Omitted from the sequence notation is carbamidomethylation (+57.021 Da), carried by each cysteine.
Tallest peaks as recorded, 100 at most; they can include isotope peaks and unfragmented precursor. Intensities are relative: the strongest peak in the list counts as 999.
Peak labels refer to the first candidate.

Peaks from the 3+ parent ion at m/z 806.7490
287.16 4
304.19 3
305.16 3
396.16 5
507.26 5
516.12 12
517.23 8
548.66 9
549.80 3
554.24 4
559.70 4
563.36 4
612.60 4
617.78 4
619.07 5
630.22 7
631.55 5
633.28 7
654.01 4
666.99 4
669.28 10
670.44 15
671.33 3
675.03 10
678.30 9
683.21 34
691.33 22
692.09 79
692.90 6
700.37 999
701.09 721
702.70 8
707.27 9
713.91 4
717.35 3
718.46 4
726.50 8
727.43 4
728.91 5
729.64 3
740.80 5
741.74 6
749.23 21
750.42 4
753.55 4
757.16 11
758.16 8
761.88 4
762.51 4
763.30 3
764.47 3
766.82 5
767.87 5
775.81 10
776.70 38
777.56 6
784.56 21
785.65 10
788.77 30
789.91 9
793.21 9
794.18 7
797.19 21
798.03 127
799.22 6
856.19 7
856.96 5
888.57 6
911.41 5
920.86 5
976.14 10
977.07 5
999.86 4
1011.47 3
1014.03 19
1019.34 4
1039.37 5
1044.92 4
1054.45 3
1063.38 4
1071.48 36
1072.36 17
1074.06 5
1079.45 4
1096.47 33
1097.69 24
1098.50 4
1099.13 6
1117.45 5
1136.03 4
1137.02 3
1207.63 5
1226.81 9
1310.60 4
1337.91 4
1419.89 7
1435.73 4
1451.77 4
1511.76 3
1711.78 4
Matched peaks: 692.09 is b13-18(2+), 700.37 is b13(2+), 798.03 is y15-18(2+), 1071.48 is y20(2+)
Peptide candidates:
  FEDGT[+27.9949]EVTPALLVETGIVKDEK - 10%
  FEDGTEVT[+27.9949]PALLVETGIVKDEK - 10%
  FEDGTEVTPALLVET[+27.9949]GIVKDEK - 10%
  something unlisted - 70%
Positional isomers that this scan does not fully resolve.

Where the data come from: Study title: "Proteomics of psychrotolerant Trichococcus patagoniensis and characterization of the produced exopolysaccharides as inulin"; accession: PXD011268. The biological material was derived from Trichococcus patagoniensis. Recorded for this sample: strain: DSM 18806T; material: cells; treatment: growth at 0 °C; extract: French press lysate, in-gel tryptic digest; fraction: gel slice d. Proteolytic enzyme: trypsin. The measurements used LTQ Orbitrap as the mass spectrometer and CID for fragmentation. Fragment masses are of low resolution, good to about 0.5 m/z.